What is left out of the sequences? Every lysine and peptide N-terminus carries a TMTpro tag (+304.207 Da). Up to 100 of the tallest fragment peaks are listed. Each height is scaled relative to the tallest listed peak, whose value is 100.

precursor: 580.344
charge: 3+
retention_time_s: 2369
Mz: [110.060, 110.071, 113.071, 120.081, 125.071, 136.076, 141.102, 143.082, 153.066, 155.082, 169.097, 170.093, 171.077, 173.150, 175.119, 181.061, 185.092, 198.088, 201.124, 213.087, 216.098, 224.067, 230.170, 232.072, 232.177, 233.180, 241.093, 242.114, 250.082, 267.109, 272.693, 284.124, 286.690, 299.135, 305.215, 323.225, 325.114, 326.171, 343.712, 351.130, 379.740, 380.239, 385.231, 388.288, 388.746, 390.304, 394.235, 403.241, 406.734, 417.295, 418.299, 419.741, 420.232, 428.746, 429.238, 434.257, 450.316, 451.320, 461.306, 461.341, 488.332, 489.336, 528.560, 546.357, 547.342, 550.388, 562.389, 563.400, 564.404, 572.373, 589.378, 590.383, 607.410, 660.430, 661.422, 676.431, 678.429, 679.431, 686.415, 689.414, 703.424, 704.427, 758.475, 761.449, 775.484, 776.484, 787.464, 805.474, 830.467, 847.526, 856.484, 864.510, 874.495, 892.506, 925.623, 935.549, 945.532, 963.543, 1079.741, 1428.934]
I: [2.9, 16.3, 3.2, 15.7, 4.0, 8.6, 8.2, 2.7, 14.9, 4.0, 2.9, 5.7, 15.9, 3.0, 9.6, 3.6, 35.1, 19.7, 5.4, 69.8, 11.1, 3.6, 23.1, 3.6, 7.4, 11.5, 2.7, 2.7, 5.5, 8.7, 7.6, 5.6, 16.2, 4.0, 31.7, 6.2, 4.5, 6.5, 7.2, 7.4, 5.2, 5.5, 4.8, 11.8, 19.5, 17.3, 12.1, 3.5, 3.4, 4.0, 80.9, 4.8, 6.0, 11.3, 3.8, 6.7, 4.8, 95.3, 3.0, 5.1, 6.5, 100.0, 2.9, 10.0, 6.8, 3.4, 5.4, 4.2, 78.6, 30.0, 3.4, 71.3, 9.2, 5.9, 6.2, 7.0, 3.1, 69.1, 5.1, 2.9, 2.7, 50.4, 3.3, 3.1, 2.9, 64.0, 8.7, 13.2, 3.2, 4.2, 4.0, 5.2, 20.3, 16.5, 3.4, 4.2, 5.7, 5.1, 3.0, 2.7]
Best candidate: LATNTSAPDLK
Reliability: 99%
Competing matches: none
Mods: only the fixed ones
Molecular formula: C64[13C]14H133N15[15N]4O24
Cleavages seen: 10 of 10
Protein match: Microtubule-associated protein 4 (MAP4, P27816)
Organism: Homo sapiens
Precursor neutral mass: 1738.010 Da
Stretches of unproven order: none
What each peak is: [(141.102, "internal AP-CO"), (169.097, "internal AP"), (185.092, "internal PD-CO"), (198.088, "internal TN-H2O"), (213.087, "internal PD"), (216.098, "internal TN"), (284.124, "internal APD"), (305.215, "tag ion"), (326.171, "internal PDL"), (379.740, "y4-H2O++"), (388.746, "y4++"), (390.304, "a1"), (418.299, "b1"), (451.320, "y1"), (461.341, "a2"), (489.336, "b2"), (562.389, "a3"), (564.404, "y2"), (572.373, "b3-H2O"), (590.383, "b3"), (661.422, "y3-H2O"), (676.431, "a4"), (679.431, "y3"), (686.415, "b4-H2O"), (704.427, "b4"), (758.475, "y4-H2O"), (776.484, "y4"), (787.464, "b5-H2O"), (805.474, "b5"), (847.526, "y5"), (864.510, "a6"), (874.495, "b6-H2O"), (892.506, "b6"), (935.549, "a7"), (945.532, "b7-H2O"), (963.543, "b7")]

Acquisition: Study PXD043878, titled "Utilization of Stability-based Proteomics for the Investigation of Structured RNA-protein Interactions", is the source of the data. Biological source: Homo sapiens. The sample: strain: LNCaP; material: nuclear lysate. Proteins were digested with trypsin. The instrument in this experiment was Orbitrap Exploris 480; ions were fragmented by HCD.